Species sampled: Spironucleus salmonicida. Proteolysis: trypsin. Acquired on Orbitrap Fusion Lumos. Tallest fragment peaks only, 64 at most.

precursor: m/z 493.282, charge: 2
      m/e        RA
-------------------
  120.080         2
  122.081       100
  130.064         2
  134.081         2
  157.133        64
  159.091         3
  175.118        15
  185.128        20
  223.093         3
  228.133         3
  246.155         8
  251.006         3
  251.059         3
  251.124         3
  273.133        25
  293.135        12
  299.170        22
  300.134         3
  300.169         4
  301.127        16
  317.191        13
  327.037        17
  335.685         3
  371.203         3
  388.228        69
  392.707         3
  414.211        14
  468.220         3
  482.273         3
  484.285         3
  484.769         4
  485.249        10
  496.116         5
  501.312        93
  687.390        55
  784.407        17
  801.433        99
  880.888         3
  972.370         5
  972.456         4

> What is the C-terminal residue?
Arginine, R.

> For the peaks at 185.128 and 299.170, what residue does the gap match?
Difference 114.042, in line with asparagine (N) (residue mass 114.043).

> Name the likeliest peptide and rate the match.
AINWLAAAR
Chance of being right: 99%

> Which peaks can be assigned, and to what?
[(157.13, "a2"), (159.09, "immonium W"), (175.12, "y1"), (185.13, "b2"), (228.13, "int(IN)"), (246.16, "y2"), (273.13, "int(NW-CO)"), (299.17, "b3"), (300.17, "y3-NH3"), (301.13, "int(NW)"), (317.19, "y3"), (335.69, "y6-NH3(2+)"), (371.20, "y4-NH3"), (388.23, "y4"), (392.71, "y7-NH3(2+)"), (414.21, "int(INW)"), (468.22, "b4-NH3"), (484.29, "y5-NH3"), (484.77, "precursor-NH3(2+)"), (485.25, "b4"), (501.31, "y5"), (687.39, "y6"), (784.41, "y7-NH3"), (801.43, "y7")]

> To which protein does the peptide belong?
Uncharacterized protein (SS50377_16001, V6LI05), residues 1002 to 1010.

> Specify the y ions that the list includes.
y1, y2, y3, y4, y5, y6 and y7.